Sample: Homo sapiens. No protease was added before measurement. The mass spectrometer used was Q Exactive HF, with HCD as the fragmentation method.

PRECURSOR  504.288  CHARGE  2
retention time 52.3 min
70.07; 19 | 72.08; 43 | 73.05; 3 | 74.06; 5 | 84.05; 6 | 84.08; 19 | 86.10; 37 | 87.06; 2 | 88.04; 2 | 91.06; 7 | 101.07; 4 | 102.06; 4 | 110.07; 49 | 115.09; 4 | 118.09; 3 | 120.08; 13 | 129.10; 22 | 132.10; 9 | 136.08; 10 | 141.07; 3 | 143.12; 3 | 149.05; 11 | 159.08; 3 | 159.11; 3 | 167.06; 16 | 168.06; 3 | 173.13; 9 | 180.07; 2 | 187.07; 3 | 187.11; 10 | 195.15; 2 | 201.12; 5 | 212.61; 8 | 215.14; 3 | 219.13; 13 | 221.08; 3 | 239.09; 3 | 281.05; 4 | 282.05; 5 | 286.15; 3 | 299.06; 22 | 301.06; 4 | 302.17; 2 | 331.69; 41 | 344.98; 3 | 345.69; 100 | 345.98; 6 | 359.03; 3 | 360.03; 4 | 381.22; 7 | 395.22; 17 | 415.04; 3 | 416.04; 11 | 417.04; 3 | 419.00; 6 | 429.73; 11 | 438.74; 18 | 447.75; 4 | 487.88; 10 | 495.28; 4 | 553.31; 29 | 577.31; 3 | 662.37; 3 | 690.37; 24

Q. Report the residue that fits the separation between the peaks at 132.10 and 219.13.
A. Delta = 87.03; match: serine (S) (residue mass 87.03).

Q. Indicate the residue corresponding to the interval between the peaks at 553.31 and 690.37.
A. The gap comes to 137.06. The residue that fits is histidine (H), residue mass 137.06.

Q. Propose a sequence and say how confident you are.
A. REPLGHVSL - 98%

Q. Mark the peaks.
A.
132.10	y1
219.13	y2
286.15	b2
553.31	b5
690.37	b6
345.69	b6++
395.22	b7++
438.74	b8++
201.12	y2-H2O
429.73	b8-H2O++
662.37	a6
495.28	p-H2O++
159.11	int. VS-CO
187.11	int. VS
70.07	immonium P
72.08	immonium V
84.05	immonium E-H2O
86.10	immonium L/I
102.06	immonium E
110.07	immonium H

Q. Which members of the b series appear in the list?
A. b2, b5, b6, b7 and b8.

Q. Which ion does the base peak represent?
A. m/z 345.69 is b6++: the first 6 residues (REPLGH), charge 2+.

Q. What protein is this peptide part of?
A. Adhesion G-protein coupled receptor V1 (ADGRV1, Q8WXG9), residues 2986 to 2994.